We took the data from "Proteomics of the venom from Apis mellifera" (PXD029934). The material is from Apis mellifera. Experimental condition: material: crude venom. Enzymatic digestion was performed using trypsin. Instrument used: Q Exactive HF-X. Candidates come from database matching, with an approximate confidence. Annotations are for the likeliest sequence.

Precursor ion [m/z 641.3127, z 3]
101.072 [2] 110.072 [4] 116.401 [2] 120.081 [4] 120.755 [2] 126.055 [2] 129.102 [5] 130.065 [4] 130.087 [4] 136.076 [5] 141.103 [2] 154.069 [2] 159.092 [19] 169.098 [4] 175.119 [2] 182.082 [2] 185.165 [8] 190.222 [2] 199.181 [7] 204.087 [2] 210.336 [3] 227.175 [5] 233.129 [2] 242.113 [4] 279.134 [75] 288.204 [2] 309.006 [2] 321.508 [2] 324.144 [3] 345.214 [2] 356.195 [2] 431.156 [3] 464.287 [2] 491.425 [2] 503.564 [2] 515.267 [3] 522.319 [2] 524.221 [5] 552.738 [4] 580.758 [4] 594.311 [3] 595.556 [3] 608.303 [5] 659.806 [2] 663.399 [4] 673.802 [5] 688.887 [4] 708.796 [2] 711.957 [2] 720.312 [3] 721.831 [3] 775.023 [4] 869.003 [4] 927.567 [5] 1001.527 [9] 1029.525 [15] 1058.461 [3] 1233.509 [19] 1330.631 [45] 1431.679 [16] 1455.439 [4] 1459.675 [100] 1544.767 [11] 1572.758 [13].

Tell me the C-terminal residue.
Y (tyrosine).

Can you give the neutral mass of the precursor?
The m/z less the proton mass (1.00728), all multiplied by 3, is 1920.916 Da.

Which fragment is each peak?
182.082 y1 +Y; 279.134 y2 +P; 227.175 b2 +LL; 663.399 b5 +WHL; 1029.525 b8 +NDH; 515.267 b8 2+; 608.303 b9 2+ +W; 1330.631 b10 +D; 1459.675 b11 +E; 1572.758 b12 +I; 721.831 b11-NH3 2+; 199.181 a2; 1001.527 a8; 1431.679 a11; 1544.767 a12; 141.103 int. AP-CO; 169.098 int. AP; 324.144 int. WH; 431.156 int. WDE; 110.072 immonium H; 136.076 immonium Y; 159.092 immonium W

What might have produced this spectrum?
{"LLWHLNDHWDEIAPY": "confident"}

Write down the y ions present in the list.
y1 and y2.